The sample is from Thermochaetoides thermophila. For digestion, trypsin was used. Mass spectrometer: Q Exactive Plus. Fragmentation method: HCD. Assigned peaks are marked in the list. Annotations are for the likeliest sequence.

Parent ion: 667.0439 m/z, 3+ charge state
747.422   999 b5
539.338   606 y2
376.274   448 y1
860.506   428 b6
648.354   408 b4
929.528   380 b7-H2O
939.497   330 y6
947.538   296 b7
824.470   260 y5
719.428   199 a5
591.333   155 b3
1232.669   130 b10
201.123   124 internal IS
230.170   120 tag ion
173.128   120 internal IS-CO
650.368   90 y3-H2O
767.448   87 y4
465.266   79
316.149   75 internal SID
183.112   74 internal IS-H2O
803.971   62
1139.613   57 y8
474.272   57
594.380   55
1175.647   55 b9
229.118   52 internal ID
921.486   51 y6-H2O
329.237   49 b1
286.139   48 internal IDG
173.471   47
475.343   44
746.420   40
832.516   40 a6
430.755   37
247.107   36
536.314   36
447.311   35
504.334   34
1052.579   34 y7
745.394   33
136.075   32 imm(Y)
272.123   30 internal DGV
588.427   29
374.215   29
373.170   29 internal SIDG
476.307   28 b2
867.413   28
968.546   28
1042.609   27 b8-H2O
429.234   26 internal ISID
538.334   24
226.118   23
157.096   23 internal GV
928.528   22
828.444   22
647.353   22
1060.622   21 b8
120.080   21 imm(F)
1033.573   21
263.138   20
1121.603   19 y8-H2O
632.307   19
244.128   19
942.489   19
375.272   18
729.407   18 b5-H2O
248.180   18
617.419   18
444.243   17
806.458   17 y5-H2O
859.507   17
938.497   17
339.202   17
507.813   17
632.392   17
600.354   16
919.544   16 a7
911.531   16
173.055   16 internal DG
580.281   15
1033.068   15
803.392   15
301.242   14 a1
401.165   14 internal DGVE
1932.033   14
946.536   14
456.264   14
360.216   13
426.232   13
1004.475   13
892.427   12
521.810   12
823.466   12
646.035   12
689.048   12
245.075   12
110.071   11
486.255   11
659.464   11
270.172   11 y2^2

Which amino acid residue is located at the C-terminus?
Lysine, i.e. K.

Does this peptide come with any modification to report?
Reportable modification: yes; a TMT 6/10/11-plex tag on the N-terminus and a TMT 6/10/11-plex tag on K14.

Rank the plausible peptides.
[+229.1629]-VFDGVISIDGVEYK[+229.1629] (99%)

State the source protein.
2-isopropylmalate synthase (CTHT_0012270, G0S142, Chaetomium thermophilum), residues 485 to 498.

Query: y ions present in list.
y1, y2, y4, y5, y6, y7 and y8.

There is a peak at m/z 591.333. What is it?
m/z 591.333 is labelled b3, which refers to the first 3 residues (VFD), charge 1+.